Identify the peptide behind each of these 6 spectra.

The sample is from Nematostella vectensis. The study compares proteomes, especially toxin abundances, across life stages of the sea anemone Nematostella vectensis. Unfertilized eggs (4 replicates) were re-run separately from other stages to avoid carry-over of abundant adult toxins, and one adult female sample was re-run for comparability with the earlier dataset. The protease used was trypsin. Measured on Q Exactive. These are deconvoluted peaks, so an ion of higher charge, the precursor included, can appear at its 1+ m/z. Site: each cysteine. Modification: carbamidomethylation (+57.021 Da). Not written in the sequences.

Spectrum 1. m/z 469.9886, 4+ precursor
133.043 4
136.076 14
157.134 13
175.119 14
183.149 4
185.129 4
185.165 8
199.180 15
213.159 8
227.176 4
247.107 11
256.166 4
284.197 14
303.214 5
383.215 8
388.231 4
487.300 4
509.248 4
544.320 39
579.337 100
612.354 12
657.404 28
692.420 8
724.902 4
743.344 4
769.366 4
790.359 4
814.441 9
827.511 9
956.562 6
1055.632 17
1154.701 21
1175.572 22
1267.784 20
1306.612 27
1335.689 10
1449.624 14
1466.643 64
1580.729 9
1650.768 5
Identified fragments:
ion	m/z
y_1	175.119
y_9	1175.572
y_10	1306.612
y_11	1466.643
y_12 2+	790.359
y_13	1650.768
b_2	227.176
y_11-NH3	1449.624
a_2	199.180
C(cam) immonium	133.043
Y immonium	136.076
First choice: ILALCMGNHELYMRR
Confidence: 0.90
Next best: none
Theoretical neutral mass: 1875.9270 Da
Mass error: -0.9 ppm
Explained intensity: 32%
Cleavages seen: 6 of 14

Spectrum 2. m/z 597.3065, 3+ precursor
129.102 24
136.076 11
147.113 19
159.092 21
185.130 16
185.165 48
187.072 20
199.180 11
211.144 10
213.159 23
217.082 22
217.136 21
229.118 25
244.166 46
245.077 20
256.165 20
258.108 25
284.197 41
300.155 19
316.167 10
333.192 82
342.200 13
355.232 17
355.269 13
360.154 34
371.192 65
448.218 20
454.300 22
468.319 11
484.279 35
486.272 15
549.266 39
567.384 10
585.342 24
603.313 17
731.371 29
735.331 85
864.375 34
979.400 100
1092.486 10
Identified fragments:
ion	m/z
y_1	147.113
y_2	333.192
y_3	448.218
y_4	549.266
y_6	735.331
y_7	864.375
y_8	979.400
y_9	1092.486
b_2	213.159
b_6	567.384
y_1-H2O	129.102
y_2-NH3	316.167
a_2	185.165
internal LA	185.130
internal EG	187.072
internal TD	217.082
internal ID	229.118
internal DE	245.077
internal LGI	284.197
internal GILA	355.232
W immonium	159.092
First choice: VLGILAMIDEGETDWK
Confidence: 0.99
Next best: none
Theoretical neutral mass: 1788.8968 Da
Mass error: +0.5 ppm
Explained intensity: 61%
Cleavages seen: 10 of 15

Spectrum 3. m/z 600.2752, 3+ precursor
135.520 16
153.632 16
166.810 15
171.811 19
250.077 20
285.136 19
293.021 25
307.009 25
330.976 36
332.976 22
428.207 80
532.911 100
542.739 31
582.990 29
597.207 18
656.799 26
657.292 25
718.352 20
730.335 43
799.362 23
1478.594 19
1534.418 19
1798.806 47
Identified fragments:
ion	m/z
y_6	718.352
y_7 2+	428.207
y_10 2+	542.739
y_12 2+	656.799
y_13 2+	730.335
y_14 3+	532.911
p	1798.806
First choice: TTHFVEGGDHGNREDK
Confidence: 0.90
Next best: none
Theoretical neutral mass: 1797.8030 Da
Mass error: +0.4 ppm
Explained intensity: 50%
Cleavages seen: 6 of 15

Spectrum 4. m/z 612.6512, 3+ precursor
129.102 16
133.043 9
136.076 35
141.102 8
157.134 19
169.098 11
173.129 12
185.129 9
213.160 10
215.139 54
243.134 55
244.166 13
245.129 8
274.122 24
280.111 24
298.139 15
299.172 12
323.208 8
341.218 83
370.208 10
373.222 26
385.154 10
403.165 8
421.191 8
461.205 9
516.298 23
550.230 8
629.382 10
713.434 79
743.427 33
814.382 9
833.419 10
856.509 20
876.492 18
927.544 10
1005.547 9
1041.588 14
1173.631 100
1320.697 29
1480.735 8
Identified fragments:
ion	m/z
y_2	244.166
y_3	341.218
y_6	713.434
y_7	876.492
y_8	1005.547
y_10	1173.631
y_11	1320.697
y_12	1480.735
b_2	243.134
y_1-H2O	129.102
y_3-H2O	323.208
a_2	215.139
internal PA-CO	141.102
internal PA	169.098
internal FP	245.129
internal IC	274.122
internal PAE	298.139
internal PFK	373.222
internal EIC-H2O	385.154
internal EIC	403.165
internal ICF	421.191
internal PAEY	461.205
internal EICF	550.230
C(cam) immonium	133.043
Y immonium	136.076
First choice: IEICFPAEYPFKPPK
Confidence: 0.99
Next best: none
Theoretical neutral mass: 1834.9328 Da
Mass error: -0.5 ppm
Explained intensity: 74%
Cleavages seen: 9 of 14

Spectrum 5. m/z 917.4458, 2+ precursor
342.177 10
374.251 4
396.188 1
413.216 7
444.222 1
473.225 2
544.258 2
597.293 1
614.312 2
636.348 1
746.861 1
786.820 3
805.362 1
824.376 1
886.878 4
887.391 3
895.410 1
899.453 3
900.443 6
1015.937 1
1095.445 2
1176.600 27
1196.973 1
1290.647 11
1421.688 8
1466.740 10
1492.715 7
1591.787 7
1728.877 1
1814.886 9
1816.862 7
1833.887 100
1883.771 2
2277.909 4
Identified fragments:
ion	m/z
y_3	374.251
y_5	636.348
y_10	1176.600
y_11	1290.647
y_12	1421.688
y_13	1492.715
y_13 2+	746.861
y_14	1591.787
b_3	342.177
b_4	413.216
b_5	544.258
b_4-NH3	396.188
p	1833.887
First choice: NQVAMNPENTVFDAKR
Confidence: 0.90
Next best: none
Theoretical neutral mass: 1832.8839 Da
Mass error: -3.8 ppm
Explained intensity: 74%
Cleavages seen: 7 of 15

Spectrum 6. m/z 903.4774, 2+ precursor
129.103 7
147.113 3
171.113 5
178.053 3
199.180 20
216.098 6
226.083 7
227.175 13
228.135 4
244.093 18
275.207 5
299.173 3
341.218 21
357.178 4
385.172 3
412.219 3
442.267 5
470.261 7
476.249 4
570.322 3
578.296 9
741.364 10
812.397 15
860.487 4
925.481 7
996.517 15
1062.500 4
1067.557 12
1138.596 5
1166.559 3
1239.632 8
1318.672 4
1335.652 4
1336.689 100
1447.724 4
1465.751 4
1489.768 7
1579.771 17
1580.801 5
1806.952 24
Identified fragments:
ion	m/z
y_1	147.113
y_2	275.207
y_5	578.296
y_6	741.364
y_7	812.397
y_8	925.481
y_9	996.517
y_10	1067.557
y_11	1138.596
y_12	1239.632
y_13	1336.689
y_15	1579.771
b_2	227.175
b_3	341.218
b_4	470.261
y_1-H2O	129.103
y_13-H2O	1318.672
y_14-H2O	1447.724
a_2	199.180
a_4	442.267
internal NE-CO	216.098
internal NE-H2O	226.083
internal IN	228.135
internal NE	244.093
internal INE	357.178
internal PTAAA	412.219
First choice: IINEPTAAAIAYGMDKK
Confidence: 0.99
Next best: none
Theoretical neutral mass: 1804.9393 Da
Mass error: +0.5 ppm
Explained intensity: 82%
Cleavages seen: 13 of 16